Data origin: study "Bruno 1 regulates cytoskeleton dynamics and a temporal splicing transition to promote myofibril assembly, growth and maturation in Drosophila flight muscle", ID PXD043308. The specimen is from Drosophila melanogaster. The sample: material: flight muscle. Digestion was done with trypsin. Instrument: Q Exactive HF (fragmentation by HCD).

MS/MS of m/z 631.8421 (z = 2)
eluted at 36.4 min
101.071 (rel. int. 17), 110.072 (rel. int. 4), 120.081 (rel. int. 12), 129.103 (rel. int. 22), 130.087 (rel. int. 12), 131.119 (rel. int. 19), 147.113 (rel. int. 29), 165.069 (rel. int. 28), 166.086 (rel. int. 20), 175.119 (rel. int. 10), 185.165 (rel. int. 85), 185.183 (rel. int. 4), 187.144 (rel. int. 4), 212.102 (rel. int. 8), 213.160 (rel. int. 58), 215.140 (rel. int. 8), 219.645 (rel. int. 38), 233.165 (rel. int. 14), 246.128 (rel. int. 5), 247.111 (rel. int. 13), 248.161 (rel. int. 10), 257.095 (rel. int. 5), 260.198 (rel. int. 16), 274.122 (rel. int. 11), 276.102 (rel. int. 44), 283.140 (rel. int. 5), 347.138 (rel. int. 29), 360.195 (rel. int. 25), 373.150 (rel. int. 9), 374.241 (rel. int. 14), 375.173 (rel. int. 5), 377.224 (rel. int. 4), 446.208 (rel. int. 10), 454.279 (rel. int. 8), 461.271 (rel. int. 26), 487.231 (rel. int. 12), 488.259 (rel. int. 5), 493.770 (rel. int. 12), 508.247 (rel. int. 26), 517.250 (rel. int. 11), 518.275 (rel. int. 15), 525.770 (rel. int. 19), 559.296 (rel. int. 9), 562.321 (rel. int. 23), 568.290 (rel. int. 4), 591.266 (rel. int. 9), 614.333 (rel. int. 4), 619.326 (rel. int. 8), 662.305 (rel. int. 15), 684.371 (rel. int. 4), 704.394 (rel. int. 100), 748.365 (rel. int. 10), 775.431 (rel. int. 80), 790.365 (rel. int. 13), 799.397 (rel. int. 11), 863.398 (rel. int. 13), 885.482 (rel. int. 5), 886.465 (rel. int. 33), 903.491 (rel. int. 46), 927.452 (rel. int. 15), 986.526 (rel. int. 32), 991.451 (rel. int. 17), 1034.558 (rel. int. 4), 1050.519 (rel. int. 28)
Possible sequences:
1. IVM(ox)QAAATSNLK 99%
Mods: oxidation on M3; Explained intensity: 67%; Bonds covered: 9 of 11; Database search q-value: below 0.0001; Observed mass: 1261.670 Da; Residues the ladder does not order: I1-V2
Assignments:
- y1, 147.113
- y2, 260.198
- y3, 374.241
- y4, 461.271
- y5, 562.321
- y7, 704.394
- y8, 775.431
- y9, 903.491
- y10, 1050.519
- y10²⁺, 525.770
- b2, 213.160
- b3, 360.195
- b4, 488.259
- b5, 559.296
- y1-H2O, 129.103
- y1-NH3, 130.087
- y9-H2O, 885.482
- y9-NH3, 886.465
- y10-CH4SO, 986.526
- y10-CH4SO²⁺, 493.770
- y10-NH3²⁺, 517.250
- a2, 185.165
- VM(ox) internal, 247.111
- M(ox)Q internal, 276.102
- M(ox)QA internal, 347.138
- VM(ox)Q internal, 375.173
- VM(ox)QA internal, 446.208
- immonium Q, 101.071